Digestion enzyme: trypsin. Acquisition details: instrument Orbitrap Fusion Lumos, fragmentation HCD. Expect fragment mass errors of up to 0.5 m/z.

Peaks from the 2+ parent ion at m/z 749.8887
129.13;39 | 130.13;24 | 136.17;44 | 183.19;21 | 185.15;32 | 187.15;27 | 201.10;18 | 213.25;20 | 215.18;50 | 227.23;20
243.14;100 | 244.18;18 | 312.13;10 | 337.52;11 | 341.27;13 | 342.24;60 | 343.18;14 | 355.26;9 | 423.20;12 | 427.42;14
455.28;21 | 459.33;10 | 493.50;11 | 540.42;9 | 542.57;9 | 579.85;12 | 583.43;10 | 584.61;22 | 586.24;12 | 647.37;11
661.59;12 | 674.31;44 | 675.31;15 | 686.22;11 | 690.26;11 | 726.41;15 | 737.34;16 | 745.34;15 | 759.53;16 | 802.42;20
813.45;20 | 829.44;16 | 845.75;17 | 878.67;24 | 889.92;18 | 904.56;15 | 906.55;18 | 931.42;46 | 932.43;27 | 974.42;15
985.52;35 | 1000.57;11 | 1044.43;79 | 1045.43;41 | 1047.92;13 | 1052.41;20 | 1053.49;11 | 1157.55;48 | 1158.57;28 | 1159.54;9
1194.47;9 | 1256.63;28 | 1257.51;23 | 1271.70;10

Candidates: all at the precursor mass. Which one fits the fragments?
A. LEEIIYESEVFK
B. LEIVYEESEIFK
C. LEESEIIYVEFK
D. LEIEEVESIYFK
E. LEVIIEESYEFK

Final answer: E, LEVIIEESYEFK. Matching b and y ions: 2 for A, 4 for B, 4 for C, 2 for D and 10 for E.

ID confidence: firm
Peak labels: 243.14 b2, 1044.43 y8, 342.24 b3, 215.18 a2, 1157.55 y9, 931.42 y7, 136.17 imm. Y, 1045.43 y8 iso1, 129.13 y1-18, 1158.57 y9 iso1, 1256.63 y10, 932.43 y7 iso1, 1257.51 y10 iso1, 455.28 b4, 802.42 y6, 586.24 y4, 423.20 y3, 540.42 a5